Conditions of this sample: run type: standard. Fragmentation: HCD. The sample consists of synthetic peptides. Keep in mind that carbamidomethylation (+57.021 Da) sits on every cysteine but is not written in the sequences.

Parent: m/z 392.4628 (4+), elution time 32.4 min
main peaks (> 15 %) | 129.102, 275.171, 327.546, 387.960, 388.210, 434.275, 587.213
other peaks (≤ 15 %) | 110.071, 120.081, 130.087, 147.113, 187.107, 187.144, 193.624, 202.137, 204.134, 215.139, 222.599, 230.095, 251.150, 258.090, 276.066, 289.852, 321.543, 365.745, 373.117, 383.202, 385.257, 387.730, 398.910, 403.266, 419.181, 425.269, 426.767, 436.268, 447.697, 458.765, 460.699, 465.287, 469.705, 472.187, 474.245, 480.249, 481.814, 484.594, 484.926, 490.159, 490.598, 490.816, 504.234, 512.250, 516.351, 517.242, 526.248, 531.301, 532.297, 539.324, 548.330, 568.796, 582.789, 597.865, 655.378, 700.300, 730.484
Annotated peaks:
| m/z | ion |
|---|---|
| 327.546 | y9 3+ |
| 587.213 | b5 |
| 434.275 | y8 2+ |
| 129.102 | y1-H2O |
| 275.171 | y3 |
| 387.960 | parent-H2O 4+ |
| 388.210 | parent-NH3 4+ |
| 490.598 | y13 3+ |
| 289.852 | y8 3+ |
| 526.248 | b9 2+ |
| 469.705 | b8 2+ |
| 517.242 | b9-H2O 2+ |
| 365.745 | y7 2+ |
| 548.330 | y10 2+ |
| 373.117 | b3 |
| 425.269 | y8-H2O 2+ |
| 403.266 | y4 |
| 490.816 | y9 2+ |
| 460.699 | b8-H2O 2+ |
| 472.187 | b4 |
| 110.071 | imm. H |
| 419.181 | b7 2+ |
| 258.090 | b2 |
| 204.134 | y2 |
| 582.789 | b10 2+ |
| 516.351 | y5 |
| 147.113 | y1 |
| 490.159 | internal CDVD |
| 398.910 | y11 3+ |
| 251.150 | internal IH |
| 187.107 | y2-NH3 |
| 730.484 | y7 |
| 276.066 | internal CD |
| 597.865 | y11 2+ |
| 539.324 | y10-H2O 2+ |
| 187.144 | internal TL-CO |
| 230.095 | a2 |
| 474.245 | b13 3+ |
| 193.624 | y4-NH3 2+ |
| 481.814 | y9-H2O 2+ |
| 202.137 | y4 2+ |
| 655.378 | y12 2+ |
| 700.300 | b6 |
| 385.257 | y4-H2O |
| 215.139 | internal TL |
| 130.087 | y1-NH3 |
Sequences that fit:
* PCDVDIHTLIKAGK, 0.99
Mods: only the fixed ones
Calculated mass: 1565.8236 Da
Matched intensity: 87%
Cleavages seen: 13 of 13